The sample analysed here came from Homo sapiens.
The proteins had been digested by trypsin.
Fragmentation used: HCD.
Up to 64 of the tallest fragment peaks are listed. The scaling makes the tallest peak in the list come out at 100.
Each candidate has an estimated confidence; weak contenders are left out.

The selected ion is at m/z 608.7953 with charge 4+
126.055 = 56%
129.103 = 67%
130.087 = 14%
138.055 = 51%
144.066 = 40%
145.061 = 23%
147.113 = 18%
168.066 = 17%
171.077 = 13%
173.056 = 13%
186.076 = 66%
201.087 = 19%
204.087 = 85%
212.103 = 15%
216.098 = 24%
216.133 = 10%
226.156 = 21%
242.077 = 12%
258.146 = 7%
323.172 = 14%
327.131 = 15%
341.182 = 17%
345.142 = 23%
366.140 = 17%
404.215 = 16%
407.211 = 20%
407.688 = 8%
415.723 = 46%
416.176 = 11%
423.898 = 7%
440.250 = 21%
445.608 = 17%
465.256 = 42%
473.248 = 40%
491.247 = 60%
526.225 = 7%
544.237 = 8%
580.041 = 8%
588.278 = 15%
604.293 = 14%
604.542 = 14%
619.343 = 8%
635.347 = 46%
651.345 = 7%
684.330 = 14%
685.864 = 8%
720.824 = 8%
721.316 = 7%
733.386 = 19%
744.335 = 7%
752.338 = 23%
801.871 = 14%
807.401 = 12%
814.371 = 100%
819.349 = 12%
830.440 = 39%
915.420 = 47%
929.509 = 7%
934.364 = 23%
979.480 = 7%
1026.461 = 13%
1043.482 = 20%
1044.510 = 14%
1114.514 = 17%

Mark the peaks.
147.113 [y1 +K]; 404.215 [y4 +GAE]; 491.247 [y5 +S]; 619.343 [y6 +K]; 733.386 [y7 +N]; 830.440 [y8 +P]; 415.723 [y8++]; 929.509 [y9 +V]; 465.256 [y9++]; 635.347 [y12++ +PKD]; 423.898 [y12+++]; 685.864 [y13++ +T]; 979.480 [y19++]; 580.041 [y23++++]; 173.056 [b2 +DG]; 819.349 [b9]; 752.338 [b15++]; 801.871 [b16++ +V]; 1043.482 [b21++]; 129.103 [y1-H2O]; 130.087 [y1-NH3]; 258.146 [y2-H2O]; 407.211 [y8-NH3++]; 242.077 [b3-H2O]; 544.237 [b6-H2O]; 145.061 [a2]; 604.293 [parent-H2O++++]; 604.542 [parent-NH3++++]; 216.098 [internal SGA]; 327.131 [internal DQT-H2O]; 341.182 [internal PKD]; 345.142 [internal DQT]; 440.250 [internal PKDV]; 651.345 [internal PKDVPN]

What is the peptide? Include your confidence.
DGSSKSGAEDQTPKDVPNKSGAEK
Confidence: confident